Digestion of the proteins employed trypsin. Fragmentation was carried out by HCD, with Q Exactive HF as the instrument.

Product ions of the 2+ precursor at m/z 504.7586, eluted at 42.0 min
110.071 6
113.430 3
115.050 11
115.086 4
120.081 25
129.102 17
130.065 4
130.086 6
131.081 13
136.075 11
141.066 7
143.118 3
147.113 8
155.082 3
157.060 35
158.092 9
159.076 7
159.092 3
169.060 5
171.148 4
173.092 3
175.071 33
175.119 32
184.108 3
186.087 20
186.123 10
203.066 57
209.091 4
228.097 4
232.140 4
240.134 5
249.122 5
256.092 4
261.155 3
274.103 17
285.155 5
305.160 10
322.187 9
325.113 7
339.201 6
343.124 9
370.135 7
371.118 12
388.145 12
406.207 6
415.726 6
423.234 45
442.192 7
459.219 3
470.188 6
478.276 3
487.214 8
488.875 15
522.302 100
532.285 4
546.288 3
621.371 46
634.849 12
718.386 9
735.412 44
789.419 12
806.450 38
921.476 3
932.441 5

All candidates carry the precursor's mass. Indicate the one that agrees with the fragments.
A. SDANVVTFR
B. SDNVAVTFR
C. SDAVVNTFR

Option A.

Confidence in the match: 99%
Fragment annotation: 175.119 y1 +R; 322.187 y2 +F; 423.234 y3 +T; 522.302 y4 +V; 621.371 y5 +V; 735.412 y6 +N; 806.450 y7 +A; 921.476 y8 +D; 203.066 b2 +SD; 274.103 b3 +A; 388.145 b4 +N; 487.214 b5 +V; 158.092 y1-NH3; 305.160 y2-NH3; 406.207 y3-NH3; 718.386 y6-NH3; 789.419 y7-NH3; 256.092 b3-H2O; 370.135 b4-H2O; 371.118 b4-NH3; 470.188 b5-NH3; 175.071 a2; 459.219 a5; 186.087 int(AN); 249.122 int(TF); 285.155 int(ANV); 120.081 immonium F